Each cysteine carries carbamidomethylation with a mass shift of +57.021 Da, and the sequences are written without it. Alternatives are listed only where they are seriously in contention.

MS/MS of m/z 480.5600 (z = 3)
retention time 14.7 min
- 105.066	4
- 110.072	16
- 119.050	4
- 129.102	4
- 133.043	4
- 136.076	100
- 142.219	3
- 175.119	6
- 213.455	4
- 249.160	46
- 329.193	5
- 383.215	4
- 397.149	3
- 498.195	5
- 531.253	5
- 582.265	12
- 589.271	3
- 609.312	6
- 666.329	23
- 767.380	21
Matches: {"YLDSGHTGPEHAR": "99%"}
Mods: none
Elemental formula: C61H90N20O21
Theoretical neutral mass: 1438.6589 Da
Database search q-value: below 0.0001
Observed mass: 1438.658 Da
Peak assignments: 110.072 -> Imm-H | 136.076 -> Imm-Y | 175.119 -> y1 | 249.160 -> a2 | 383.215 -> y3 | 397.149 -> internal DSGH | 582.265 -> y11^2 | 609.312 -> y5 | 666.329 -> y6 | 767.380 -> y7

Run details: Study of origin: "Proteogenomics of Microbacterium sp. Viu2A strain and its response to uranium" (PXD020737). Organism(s): Microbacterium sp. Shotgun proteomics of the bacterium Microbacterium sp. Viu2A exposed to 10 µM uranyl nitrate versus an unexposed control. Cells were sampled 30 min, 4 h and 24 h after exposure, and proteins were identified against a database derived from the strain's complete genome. Experimental condition: strain: Viu2A. Digestion enzyme: trypsin. Which instrument? Q Exactive HF.